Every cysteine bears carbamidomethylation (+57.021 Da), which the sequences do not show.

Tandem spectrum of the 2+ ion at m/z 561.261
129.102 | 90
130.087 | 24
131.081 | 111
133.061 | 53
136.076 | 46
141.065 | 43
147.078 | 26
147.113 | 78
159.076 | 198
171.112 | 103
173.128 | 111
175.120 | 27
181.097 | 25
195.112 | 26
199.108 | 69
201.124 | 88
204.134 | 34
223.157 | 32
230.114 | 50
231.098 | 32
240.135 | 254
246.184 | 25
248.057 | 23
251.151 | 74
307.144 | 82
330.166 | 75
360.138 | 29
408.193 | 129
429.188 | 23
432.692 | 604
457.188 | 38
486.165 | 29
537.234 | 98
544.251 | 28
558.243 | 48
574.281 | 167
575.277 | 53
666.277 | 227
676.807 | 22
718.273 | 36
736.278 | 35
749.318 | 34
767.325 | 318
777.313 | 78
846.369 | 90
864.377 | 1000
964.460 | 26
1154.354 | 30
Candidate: ASVPTEETCK
Confidence: 99%
Elemental formula: C45H76N12O19S | Bond coverage: 8 of 9 | Observed mass: 1120.507 Da | Specificity: one end was not made by the enzyme
Annotated peaks:
y7+: 864.377
y7++: 432.692
y6+: 767.325
b3-H2O+: 240.135
y5+: 666.277
b2+: 159.076
y3+: 408.193
a2+: 131.081
int(PT-CO): 171.112
y4+: 537.234
y1-H2O+: 129.102
y7-H2O+: 846.369
y2+: 307.144
y1+: 147.113
int(PT): 199.108
int(PTEET): 558.243
b2-H2O+: 141.065
int(PTEETC): 718.273
y6-H2O+: 749.318
int(TE): 231.098
int(TEE): 360.138
int(PT-H2O): 181.097
y1-NH3+: 130.087

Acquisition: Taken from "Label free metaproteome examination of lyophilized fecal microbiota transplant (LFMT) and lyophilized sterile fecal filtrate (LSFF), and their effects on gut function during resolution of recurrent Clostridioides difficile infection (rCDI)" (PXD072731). Biological source: Homo sapiens. Peptides were generated by digestion with trypsin. Spectra were recorded on Orbitrap Exploris 480 using HCD fragmentation.